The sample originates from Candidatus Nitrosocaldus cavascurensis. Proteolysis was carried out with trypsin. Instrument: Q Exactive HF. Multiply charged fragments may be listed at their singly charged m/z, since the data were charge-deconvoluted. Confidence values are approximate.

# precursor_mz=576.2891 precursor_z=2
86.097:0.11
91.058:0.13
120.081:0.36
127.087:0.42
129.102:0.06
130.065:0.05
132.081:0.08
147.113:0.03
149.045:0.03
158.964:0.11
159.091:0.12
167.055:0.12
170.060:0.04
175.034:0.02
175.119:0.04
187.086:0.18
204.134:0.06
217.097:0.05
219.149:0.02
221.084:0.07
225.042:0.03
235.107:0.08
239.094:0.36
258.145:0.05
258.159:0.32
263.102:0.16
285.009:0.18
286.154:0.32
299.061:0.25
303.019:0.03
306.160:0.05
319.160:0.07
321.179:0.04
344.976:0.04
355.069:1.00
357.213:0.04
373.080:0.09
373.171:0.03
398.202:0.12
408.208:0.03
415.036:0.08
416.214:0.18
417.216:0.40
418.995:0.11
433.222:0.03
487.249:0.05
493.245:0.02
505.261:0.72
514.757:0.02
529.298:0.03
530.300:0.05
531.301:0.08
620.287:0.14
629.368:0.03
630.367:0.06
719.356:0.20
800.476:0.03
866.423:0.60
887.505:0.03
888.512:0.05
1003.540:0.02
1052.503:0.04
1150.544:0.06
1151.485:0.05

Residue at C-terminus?
Lysine (K).

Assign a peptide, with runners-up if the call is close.
VWFVDPSSSK
Estimated confidence: 99%

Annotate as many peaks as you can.
Imm-F at 120.081 | y1-18 at 129.102 | y1 at 147.113 | Imm-W at 159.091 | a2 at 258.159 | b2 at 286.154 | y3 at 321.179 | y4 at 408.208 | b3 at 433.222 | y5-18 at 487.249 | y5 at 505.261 | y6 at 620.287 | y7 at 719.356 | y8 at 866.423 | y9 at 1052.503

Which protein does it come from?
Putative Copper resistance D domain protein (NCAV_1576, A0A2K5ASY5), residues 646 to 655.

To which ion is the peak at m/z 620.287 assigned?
You are looking at y6 at m/z 620.287, which corresponds to the last 6 residues (DPSSSK), charge 1+.

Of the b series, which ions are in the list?
b2 and b3.

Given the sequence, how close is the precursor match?
Against the calculated m/z of 576.2902, the error is -1.9 ppm.